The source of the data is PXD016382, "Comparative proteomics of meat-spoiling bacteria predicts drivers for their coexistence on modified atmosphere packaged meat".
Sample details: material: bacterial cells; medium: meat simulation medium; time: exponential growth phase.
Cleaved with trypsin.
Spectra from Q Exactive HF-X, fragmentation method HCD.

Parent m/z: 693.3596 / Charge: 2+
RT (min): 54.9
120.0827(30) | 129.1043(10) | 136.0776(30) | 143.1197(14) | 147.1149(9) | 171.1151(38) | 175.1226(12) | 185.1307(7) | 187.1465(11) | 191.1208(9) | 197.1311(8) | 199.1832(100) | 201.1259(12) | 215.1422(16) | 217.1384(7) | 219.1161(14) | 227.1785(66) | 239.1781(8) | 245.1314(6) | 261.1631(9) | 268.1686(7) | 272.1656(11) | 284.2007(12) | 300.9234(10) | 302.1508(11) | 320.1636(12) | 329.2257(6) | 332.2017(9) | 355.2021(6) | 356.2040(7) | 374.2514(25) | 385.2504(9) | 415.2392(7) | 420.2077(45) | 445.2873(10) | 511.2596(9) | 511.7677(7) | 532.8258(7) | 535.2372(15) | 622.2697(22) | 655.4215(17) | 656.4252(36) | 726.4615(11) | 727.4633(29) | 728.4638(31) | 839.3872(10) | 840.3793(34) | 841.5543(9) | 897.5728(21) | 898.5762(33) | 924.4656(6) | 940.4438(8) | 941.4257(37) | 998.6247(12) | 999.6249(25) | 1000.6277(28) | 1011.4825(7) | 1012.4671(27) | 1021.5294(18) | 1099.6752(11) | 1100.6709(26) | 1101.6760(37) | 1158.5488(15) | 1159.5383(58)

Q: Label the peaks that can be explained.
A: y1 +R = 175.12, y3 +MN = 420.21, y4 +N(deam) = 535.24, y5 +S = 622.27, y7 +FA = 840.38, y8 +T = 941.43, y9 +A = 1012.47, y10 +F = 1159.54, b2 +II = 227.18, b3 +F = 374.25, b4 +A = 445.29, a2 = 199.18, FAT internal = 320.16, IFA internal = 332.20, imm(F) = 120.08

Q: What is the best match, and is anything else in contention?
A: IIFATFASN(deam)MNR - 0.95